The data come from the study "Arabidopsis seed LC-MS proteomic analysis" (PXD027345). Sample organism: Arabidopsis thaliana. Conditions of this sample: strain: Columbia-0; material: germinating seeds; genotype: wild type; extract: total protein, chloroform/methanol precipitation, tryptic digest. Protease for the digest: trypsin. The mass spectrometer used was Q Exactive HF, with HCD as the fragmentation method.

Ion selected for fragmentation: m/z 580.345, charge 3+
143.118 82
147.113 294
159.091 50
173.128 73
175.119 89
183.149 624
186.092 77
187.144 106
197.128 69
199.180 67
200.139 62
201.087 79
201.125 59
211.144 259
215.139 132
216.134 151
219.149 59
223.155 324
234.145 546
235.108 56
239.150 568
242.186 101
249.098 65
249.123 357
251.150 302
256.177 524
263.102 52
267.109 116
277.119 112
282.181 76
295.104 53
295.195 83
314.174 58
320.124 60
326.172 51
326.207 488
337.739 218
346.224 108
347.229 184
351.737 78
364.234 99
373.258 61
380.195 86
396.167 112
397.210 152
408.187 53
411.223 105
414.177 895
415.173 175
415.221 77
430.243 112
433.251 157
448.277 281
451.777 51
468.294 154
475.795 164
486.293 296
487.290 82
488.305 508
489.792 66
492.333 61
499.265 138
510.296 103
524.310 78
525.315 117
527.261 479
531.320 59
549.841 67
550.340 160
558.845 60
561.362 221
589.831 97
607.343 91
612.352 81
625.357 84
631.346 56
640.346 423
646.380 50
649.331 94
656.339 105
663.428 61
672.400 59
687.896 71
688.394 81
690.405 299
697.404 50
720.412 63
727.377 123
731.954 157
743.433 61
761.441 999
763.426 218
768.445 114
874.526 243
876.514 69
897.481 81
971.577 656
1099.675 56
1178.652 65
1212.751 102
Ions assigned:
  147.113 y1 +K
  234.145 y2 +S
  347.229 y3 +I
  448.277 y4 +T
  561.362 y5 +I
  690.405 y6 +E
  761.441 y7 +A
  874.526 y8 +I
  971.577 y9 +P
  486.293 y9(2+)
  1099.675 y10 +K
  550.340 y10(2+)
  1212.751 y11 +L
  663.428 y12(2+) +I
  731.954 y13(2+) +H
  488.305 y13(3+)
  531.320 y14(3+) +E
  277.119 b2 +FE
  414.177 b3 +H
  527.261 b4 +I
  640.346 b5 +L
  768.445 b6 +K
  433.251 b7(2+) +P
  489.792 b8(2+) +I
  525.315 b9(2+) +A
  1178.652 b10 +E
  589.831 b10(2+)
  646.380 b11(2+) +I
  216.134 y2-H2O
  672.400 y6-H2O
  743.433 y7-H2O
  396.167 b3-H2O
  687.896 b12-H2O(2+)
  249.123 a2
  499.265 a4
  612.352 a5
  173.128 int(IS-CO)
  183.149 int(PI-CO)
  187.144 int(IT-CO)
  197.128 int(IT-H2O)
  201.087 int(AE)
  201.125 int(IS)
  211.144 int(PI)
  215.139 int(IT)
  223.155 int(HI-CO)
  242.186 int(LK)
  249.098 int(EH-H2O)
  251.150 int(HI)
  267.109 int(EH)
  282.181 int(PIA)
  314.174 int(IAE)
  364.234 int(HIL)
  380.195 int(EHI)
  411.223 int(PIAE)
  415.221 int(AEIT)
  492.333 int(HILK)
  524.310 int(PIAEI)
  625.357 int(PIAEIT)
  688.394 b12-H2O(2+) isotope
Assignment: FEHILKPIAEITISK (99%)
Mods: none
Formula: C82H135N19O22
Calculated monoisotopic mass: 1738.0029 Da
Intensity explained: 70%
Measured neutral mass: 1738.013 Da